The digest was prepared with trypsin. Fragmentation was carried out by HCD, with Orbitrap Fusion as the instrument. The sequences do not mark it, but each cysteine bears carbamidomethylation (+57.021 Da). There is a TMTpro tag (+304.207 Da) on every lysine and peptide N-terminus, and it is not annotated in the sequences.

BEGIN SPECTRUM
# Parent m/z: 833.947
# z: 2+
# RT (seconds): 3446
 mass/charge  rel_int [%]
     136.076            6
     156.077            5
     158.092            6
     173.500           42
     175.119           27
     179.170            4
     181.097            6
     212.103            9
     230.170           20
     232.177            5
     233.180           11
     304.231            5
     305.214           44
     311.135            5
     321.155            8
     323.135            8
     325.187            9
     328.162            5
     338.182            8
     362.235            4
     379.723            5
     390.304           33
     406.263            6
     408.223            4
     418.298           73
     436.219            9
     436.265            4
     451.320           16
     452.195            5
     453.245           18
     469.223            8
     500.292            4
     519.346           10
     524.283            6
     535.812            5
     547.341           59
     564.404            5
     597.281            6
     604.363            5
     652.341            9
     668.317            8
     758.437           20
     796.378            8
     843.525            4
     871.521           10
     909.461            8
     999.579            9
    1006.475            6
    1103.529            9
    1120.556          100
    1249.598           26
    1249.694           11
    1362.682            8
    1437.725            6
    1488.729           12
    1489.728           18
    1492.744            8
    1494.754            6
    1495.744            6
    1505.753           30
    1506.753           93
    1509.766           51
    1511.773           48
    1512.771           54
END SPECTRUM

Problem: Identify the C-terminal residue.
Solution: Arginine, symbol R.

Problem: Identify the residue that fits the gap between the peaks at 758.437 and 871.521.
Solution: A gap of 113.084 fits leucine or isoleucine (L/I), residue mass 113.084.

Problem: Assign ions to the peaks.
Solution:
175.119  y1
338.182  y2
469.223  y3
597.281  y4
668.317  y5
796.378  y6
909.461  y7
1120.556  y9
1249.598  y10
418.298  b1
547.341  b2
758.437  b4
871.521  b5
999.579  b6
158.092  y1-NH3
321.155  y2-NH3
452.195  y3-NH3
1006.475  y8-NH3
1103.529  y9-NH3
390.304  a1
519.346  a2
843.525  a5
212.103  internal PN
325.187  internal PNL
328.162  internal QAQ
453.245  internal PNLQ
524.283  internal PNLQA
652.341  internal PNLQAQ
136.076  Y immonium
305.214  whole tag

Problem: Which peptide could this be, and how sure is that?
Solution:
1) LEPNLQAQMYR (0.99)

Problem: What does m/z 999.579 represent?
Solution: m/z 999.579 = b6; the first 6 residues (LEPNLQ), charge 1+.

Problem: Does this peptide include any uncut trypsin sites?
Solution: Zero.